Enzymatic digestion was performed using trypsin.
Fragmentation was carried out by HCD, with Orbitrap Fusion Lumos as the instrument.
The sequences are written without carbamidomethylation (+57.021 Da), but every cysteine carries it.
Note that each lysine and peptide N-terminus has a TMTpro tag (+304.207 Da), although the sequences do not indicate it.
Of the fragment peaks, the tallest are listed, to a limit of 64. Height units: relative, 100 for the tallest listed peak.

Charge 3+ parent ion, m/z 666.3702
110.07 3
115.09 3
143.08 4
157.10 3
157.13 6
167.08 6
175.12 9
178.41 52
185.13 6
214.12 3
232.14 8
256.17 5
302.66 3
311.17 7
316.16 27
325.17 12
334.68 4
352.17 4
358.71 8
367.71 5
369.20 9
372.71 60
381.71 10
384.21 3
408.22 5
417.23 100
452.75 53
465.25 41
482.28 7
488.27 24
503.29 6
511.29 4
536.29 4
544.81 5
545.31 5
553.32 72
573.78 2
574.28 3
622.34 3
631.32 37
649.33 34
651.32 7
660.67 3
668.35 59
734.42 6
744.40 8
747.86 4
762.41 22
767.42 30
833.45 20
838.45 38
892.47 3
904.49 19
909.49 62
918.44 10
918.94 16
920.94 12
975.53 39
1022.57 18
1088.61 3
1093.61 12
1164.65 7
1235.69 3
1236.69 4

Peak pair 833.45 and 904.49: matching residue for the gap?
They sit 71.04 apart, and that matches alanine (A) (residue mass 71.04).

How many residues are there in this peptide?
17 residues.

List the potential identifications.
CPSIAAAIAAVN(deam)ALHGR - 99%

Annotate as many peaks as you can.
110.07 -> immonium H, 115.09 -> internal-AA-CO, 143.08 -> internal-AA, 157.13 -> internal-IA-CO, 175.12 -> y1, 185.13 -> internal-IA, 214.12 -> internal-AAA, 232.14 -> y2, 256.17 -> internal-IAA, 334.68 -> y6(2+), 352.17 -> y3-NH3, 369.20 -> y3, 384.21 -> y7(2+), 465.25 -> b1, 482.28 -> y4, 511.29 -> internal-PSIAAA, 536.29 -> y5-NH3, 553.32 -> y5, 631.32 -> b3-H2O, 649.33 -> b3, 651.32 -> y6-NH3, 668.35 -> y6, 734.42 -> a4, 744.40 -> b4-H2O, 762.41 -> b4, 767.42 -> y7, 833.45 -> b5, 838.45 -> y8, 892.47 -> y9-NH3, 904.49 -> b6, 909.49 -> y9, 975.53 -> b7, 1022.57 -> y10, 1088.61 -> b8, 1093.61 -> y11, 1164.65 -> y12, 1235.69 -> y13, 1236.69 -> y13 13C